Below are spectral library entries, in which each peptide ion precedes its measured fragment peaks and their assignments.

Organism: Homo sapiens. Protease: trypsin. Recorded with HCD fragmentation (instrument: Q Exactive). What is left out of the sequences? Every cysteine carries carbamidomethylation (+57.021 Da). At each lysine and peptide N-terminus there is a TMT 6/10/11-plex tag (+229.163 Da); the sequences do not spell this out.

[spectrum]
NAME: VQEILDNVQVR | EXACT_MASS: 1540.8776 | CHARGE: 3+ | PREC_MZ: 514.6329
120.08 55
136.08 134
142.10 15
158.09 63 y1-NH3
173.15 14
175.12 195 y1
182.13 15
183.11 47
197.13 39
199.18 16
201.12 20 int(LD-CO)
214.12 15 int(NV)
228.13 33 int(VQ)
229.12 52 int(LD)
230.08 80 int(DN)
230.17 344 cleaved tag
241.08 52
248.18 170
257.16 16 y2-NH3
274.19 64 y2
284.12 19
293.19 22
301.24 95 a1
329.15 62 int(DNV)
329.24 265 b1
343.16 18 int(LDN)
343.25 17
346.27 48
365.24 15
367.21 37
367.23 14
368.19 15
376.28 140
385.22 45 y3-NH3
393.23 18
402.25 139 y3
412.23 14
429.30 21 a2
457.30 464 b2
463.31 45
489.36 19
493.25 14
501.31 105 y4
511.30 19
522.28 17
528.34 114
528.80 18
539.34 96
558.35 261 a3
585.34 39
586.34 1000 b3
598.33 47 y5-NH3
615.36 255 y5
627.40 57
653.42 16
671.43 66 a4
699.42 257 b4
713.36 56 y6-NH3
714.44 18
730.39 315 y6
812.51 20 b5
826.44 20 y7-NH3
843.47 189 y7
927.54 22 b6
How sure: 0.99

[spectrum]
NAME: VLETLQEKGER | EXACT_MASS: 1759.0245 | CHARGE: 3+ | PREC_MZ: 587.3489
120.08 81
136.08 140
146.13 64
156.12 27
158.09 62 y1-NH3
173.15 53
174.12 23
175.12 338 y1
186.15 63
230.17 728 cleaved tag
248.18 207
301.24 171 a1
319.70 57
329.24 251 b1
359.72 124 y4++
365.24 27
369.23 24
376.28 148
390.73 51
442.32 158 b2
447.31 23
457.26 51
460.28 114
473.33 81
488.27 22 y6++
529.36 23
563.33 45
571.36 192 b3
572.67 50
581.34 54 precursor-H2O+++
595.34 135 y8++
654.40 75 b4-H2O
659.86 54 y9++
672.41 236 b4
700.42 38
701.42 38 y4-NH3
716.40 259 y10++
718.44 22 y4
729.44 46
740.36 24
765.94 120
779.46 56
785.50 72 b5
793.46 78 b10++
793.96 91
794.45 162
801.43 24
802.46 104
802.96 1000
830.45 57 y5-NH3
847.48 60 y5
913.55 50 b6
958.52 45 y6-NH3
975.54 46 y6
1034.56 23
1042.60 23 b7
1163.60 25
1189.68 40 y8
1244.74 26
1276.68 83
1375.74 48
1431.79 65 y10
1432.78 91 y10 iso1
1449.80 295
How sure: 0.99